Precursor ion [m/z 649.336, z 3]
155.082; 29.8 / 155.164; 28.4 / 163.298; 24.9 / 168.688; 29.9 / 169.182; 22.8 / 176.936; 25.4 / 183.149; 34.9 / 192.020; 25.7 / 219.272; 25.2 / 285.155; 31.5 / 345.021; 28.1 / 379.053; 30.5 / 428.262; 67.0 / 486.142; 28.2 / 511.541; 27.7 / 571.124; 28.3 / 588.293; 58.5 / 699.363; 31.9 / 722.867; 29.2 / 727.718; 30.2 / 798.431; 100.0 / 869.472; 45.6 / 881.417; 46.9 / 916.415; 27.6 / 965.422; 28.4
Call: VGQPGDAGAAGPVAPLC(cam)PGRV
Estimated confidence: 0.90
Mods: carbamidomethylation on C17 | Elemental formula: C83H136N26O26S | Matched intensity: 39% | Backbone bonds with an ion: 6 of 20 | Source protein: Alpha-2-HS-glycoprotein (Ahsg, P24090) | Residues: 327-347 | Measured neutral mass: 1944.986 Da | Termini: one end was not made by the enzyme | Order taken from the database: V1-Q3, P4-G11, P12-V13, P15-L16, P18-V21
Identified fragments: b3 (285.155) | y4 (428.262) | y5 (588.293) | y7 (798.431) | y8 (869.472) | b11 (881.417)

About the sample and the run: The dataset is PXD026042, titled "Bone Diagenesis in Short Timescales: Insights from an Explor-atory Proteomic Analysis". Species sampled: Rattus rattus. Exploratory bottom-up proteomics of rat limb bones to see how post-mortem conditions affect bone protein decay over short forensic timescales. Whole carcasses and excised fleshed limbs were exposed on a plastic surface, and defleshed bones were buried in soil. Samples were retrieved at intervals over 28 weeks, with 0-week controls. Recorded for this sample: material: limb bone; extract: acid-insoluble guanidine hydrochloride extract. The protein sample was treated with trypsin for digestion. Acquired on Q Exactive HF.